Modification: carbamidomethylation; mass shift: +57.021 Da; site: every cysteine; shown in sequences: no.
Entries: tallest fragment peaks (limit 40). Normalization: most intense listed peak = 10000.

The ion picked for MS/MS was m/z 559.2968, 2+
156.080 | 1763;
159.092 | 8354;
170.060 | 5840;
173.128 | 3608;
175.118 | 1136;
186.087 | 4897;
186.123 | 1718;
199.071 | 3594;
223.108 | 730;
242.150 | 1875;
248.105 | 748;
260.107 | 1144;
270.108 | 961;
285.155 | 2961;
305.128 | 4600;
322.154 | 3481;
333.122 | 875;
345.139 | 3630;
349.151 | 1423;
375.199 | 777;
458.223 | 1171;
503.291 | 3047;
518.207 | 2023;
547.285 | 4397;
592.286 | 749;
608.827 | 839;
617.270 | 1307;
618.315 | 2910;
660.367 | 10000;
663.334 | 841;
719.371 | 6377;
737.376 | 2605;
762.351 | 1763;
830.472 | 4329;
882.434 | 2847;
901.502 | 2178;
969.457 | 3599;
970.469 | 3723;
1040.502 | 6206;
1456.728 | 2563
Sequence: DTAGIISVEGR, 99%
Formula: C46H80N14O18
Backbone bonds with an ion: 6 of 10
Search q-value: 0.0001
Neutral mass: 1116.579 Da
Residues whose order the peaks leave open: D1-T2, S7-G10
Fragment ions:
156.080 | 1763 [?];
159.092 | 8354 [?];
170.060 | 5840 [?];
173.128 | 3608 [?];
175.118 | 1136 [y(1)];
186.087 | 4897 [?];
186.123 | 1718 [?];
199.071 | 3594 [b(2)-18];
223.108 | 730 [?];
242.150 | 1875 [int(AGI)];
248.105 | 748 [?];
260.107 | 1144 [?];
270.108 | 961 [b(3)-18];
285.155 | 2961 [?];
305.128 | 4600 [?];
322.154 | 3481 [?];
333.122 | 875 [?];
345.139 | 3630 [b(4)];
349.151 | 1423 [?];
375.199 | 777 [?];
458.223 | 1171 [b(5)];
503.291 | 3047 [?];
518.207 | 2023 [?];
547.285 | 4397 [y(5)];
592.286 | 749 [?];
608.827 | 839 [?];
617.270 | 1307 [?];
618.315 | 2910 [?];
660.367 | 10000 [y(6)];
663.334 | 841 [?];
719.371 | 6377 [?];
737.376 | 2605 [?];
762.351 | 1763 [?];
830.472 | 4329 [y(8)];
882.434 | 2847 [?];
901.502 | 2178 [y(9)];
969.457 | 3599 [?];
970.469 | 3723 [?];
1040.502 | 6206 [?];
1456.728 | 2563 [?]

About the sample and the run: Biological source: Caenorhabditis elegans. Sample conditions: material: whole worm lysate, RNA bait pulldown; time: gravid adult; medium: NGM plates with E. coli HB101. Enzyme used for proteolysis: trypsin. MS used: Q Exactive. Multiply charged fragments may be listed at their singly charged m/z, since the data were charge-deconvoluted.